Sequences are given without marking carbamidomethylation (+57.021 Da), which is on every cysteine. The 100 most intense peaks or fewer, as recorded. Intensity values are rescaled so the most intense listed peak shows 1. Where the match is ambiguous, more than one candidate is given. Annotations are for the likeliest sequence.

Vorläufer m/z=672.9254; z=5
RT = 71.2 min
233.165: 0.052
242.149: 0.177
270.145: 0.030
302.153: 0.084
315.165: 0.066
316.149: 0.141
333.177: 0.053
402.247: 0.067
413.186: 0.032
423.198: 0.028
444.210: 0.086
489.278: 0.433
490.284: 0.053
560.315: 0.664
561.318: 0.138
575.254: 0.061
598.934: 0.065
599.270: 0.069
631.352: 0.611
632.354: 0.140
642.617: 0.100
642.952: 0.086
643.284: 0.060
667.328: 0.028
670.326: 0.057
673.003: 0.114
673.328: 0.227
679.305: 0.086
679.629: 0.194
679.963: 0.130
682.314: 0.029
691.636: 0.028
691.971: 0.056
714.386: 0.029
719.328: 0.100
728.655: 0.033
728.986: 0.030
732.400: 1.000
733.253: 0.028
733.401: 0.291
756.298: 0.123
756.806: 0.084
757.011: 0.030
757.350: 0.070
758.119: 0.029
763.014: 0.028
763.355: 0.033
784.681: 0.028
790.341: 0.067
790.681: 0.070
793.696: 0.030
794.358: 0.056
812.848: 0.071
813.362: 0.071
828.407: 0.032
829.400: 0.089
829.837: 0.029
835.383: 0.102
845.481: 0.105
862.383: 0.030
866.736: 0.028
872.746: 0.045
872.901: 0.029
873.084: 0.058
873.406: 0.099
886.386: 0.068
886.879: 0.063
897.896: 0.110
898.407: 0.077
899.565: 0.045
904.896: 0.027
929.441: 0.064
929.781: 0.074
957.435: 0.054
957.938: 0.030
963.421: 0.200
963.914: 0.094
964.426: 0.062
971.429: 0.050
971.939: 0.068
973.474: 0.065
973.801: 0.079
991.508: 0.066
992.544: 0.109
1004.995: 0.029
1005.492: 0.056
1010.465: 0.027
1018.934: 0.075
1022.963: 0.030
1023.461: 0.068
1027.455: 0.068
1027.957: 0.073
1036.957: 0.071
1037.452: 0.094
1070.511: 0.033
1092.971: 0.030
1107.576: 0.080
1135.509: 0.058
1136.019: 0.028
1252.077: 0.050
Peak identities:
402.247  y3+
489.278  y4+
560.315  y5+
631.352  y6+
732.400  y7+
845.481  y8+
992.544  y9+
1107.576  y10+
1070.511  y19++
757.011  y20+++
1252.077  y22++
872.746  y23+++
929.441  y25+++
316.149  b3+
444.210  b4+
575.254  b5+
790.341  b21+++
714.386  y7-H2O+
242.149  int. LQ
302.153  int. MAV
315.165  int. SNL
423.198  int. N[Deamidated]GHI
490.284  y4+ 13C
561.318  y5+ 13C
632.354  y6+ 13C
733.401  y7+ 13C
757.350  y20+++ 13C
790.681  b21+++ 13C
873.084  y23+++ 13C
929.781  y25+++ 13C
Match: SDLQMAVLSFEKDDDHN[Deamidated]GHIDFITAASNLR (confident)
Precursor mass error: +5.3 ppm
Matched intensity: 52%
From protein: Ubiquitin-like modifier-activating enzyme 6 (UBA6, A0AVT1)
Location: 840-869
Species: Homo sapiens
Observed mass: 3359.591 Da

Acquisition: Derived from Homo sapiens. The sample: strain: HCA2-hTert; material: primary fibroblasts; genotype: ATG7 knockout; treatment: heavy SILAC labeling (13C6 Arg, 13C6 Lys); time: 2 days of labeling; medium: SILAC MEM with 15% dialyzed FBS; setting: confluent quiescent culture. Proteolytic enzyme: trypsin. Fragmentation mode: HCD.